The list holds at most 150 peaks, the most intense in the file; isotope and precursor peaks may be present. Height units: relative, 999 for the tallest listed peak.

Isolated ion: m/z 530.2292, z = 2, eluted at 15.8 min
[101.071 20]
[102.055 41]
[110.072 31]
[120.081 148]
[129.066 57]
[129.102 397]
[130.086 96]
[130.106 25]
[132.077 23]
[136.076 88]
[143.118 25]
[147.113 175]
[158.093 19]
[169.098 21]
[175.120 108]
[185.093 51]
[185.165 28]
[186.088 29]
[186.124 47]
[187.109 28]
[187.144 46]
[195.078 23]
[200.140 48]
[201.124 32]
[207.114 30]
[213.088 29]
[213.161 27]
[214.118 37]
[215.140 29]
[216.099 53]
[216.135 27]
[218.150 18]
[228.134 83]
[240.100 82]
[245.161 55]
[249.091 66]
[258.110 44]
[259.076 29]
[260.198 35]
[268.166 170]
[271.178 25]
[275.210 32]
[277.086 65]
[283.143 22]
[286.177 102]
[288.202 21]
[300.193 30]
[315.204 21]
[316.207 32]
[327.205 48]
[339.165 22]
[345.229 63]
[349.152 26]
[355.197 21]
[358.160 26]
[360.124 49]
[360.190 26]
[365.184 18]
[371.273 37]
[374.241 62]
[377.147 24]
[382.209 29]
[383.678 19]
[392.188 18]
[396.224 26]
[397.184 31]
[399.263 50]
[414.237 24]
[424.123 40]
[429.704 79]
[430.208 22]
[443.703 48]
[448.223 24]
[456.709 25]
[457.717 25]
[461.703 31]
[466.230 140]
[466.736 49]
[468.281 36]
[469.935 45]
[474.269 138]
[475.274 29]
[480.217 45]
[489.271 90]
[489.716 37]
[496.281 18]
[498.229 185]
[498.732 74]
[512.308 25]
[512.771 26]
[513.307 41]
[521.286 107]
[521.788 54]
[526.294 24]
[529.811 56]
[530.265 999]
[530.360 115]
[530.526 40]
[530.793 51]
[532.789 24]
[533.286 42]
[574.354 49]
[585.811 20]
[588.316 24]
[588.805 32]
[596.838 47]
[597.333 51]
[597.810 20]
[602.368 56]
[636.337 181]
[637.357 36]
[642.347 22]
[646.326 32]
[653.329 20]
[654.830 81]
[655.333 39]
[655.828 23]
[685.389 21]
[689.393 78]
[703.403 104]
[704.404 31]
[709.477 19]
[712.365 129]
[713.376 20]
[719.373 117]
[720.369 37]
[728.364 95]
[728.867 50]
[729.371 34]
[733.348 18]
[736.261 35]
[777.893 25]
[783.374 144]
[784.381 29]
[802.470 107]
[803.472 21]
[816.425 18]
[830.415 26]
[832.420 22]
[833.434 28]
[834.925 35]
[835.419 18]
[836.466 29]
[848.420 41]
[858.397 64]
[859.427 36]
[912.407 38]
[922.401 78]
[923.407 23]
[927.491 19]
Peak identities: 147.113 -> y1 +K | 260.198 -> y2 +I | 374.241 -> y3 +N | 489.271 -> y4 +D | 636.337 -> y5 +F | 783.374 -> y6 +M[Oxidation] | 392.188 -> y6++ | 912.407 -> y7 +E | 456.709 -> y7++ | 277.086 -> b2 +M[Oxidation]E | 424.123 -> b3 +M[Oxidation] | 129.102 -> y1-H2O | 130.086 -> y1-NH3 | 719.373 -> y6-CH4SO | 360.190 -> y6-CH4SO++ | 383.678 -> y6-NH3++ | 848.420 -> y7-CH4SO | 213.088 -> b2-CH4SO | 259.076 -> b2-H2O | 360.124 -> b3-CH4SO | 736.261 -> b6-CH4SO | 249.091 -> a2 | 498.229 -> prec-CH4SO++ | 102.055 -> imm. E | 120.081 -> imm. F | 130.106 -> y1-H2O iso1 | 498.732 -> prec-CH4SO++ iso1 | 784.381 -> y6 iso1
Proposed sequence: M[Oxidation]EM[Oxidation]FDNIK
Reliability: 0.99
Precursor mass error: +2.4 ppm; Share of listed intensity explained: 27%; Bond coverage: 7 of 7; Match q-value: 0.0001; Taxon: Methanococcus maripaludis; Observed mass: 1058.444 Da; Order not fixed by the main ion series: none

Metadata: Species in the dataset: Nitratidesulfovibrio vulgaris str. Hildenborough and Methanococcus maripaludis S2. Conditions of this sample: treatment: monoculture; material: whole cells; medium: CCMA medium, anaerobic, 37 °C; time: stationary phase. Protein cleavage by trypsin. These are HCD spectra acquired on Orbitrap Exploris 480.